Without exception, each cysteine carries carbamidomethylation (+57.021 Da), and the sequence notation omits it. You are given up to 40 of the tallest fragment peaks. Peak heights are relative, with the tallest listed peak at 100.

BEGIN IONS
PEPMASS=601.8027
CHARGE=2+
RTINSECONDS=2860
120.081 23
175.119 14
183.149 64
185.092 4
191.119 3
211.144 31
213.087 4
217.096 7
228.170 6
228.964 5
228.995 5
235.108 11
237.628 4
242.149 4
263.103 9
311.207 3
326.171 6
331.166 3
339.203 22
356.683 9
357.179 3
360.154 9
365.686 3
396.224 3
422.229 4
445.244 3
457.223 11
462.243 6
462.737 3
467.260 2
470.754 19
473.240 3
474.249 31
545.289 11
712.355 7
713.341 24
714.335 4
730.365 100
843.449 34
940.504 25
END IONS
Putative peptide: FDPLQGAPMAR
Est. probability: 0.99
Mods: none | Formula: C53H83N15O15S | Theoretical neutral mass: 1201.5914 Da | Error: -0.4 ppm | Matched intensity: 89% | Residues the ladder does not order: F1-D2, Q5-G6, P8-A10
Annotation:
120.081,immonium F
175.119,y1
183.149,int PL-CO
185.092,int DP-CO
211.144,int PL
213.087,int DP
235.108,a2
242.149,int LQ
263.103,b2
326.171,int DPL
339.203,int PLQ
360.154,b3
365.686,y7++
396.224,int PLQG
422.229,y8++
445.244,a4
457.223,y4-NH3
462.243,y9-NH3++
467.260,int PLQGA
470.754,y9++
473.240,b4
474.249,y4
545.289,y5
713.341,y7-NH3
730.365,y7
843.449,y8
940.504,y9

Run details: The sample: organism: Metallosphaera javensis; material: whole cells; treatment: none (host monoculture). Digestion of the proteins employed trypsin. Acquisition: HCD on Orbitrap Exploris 480.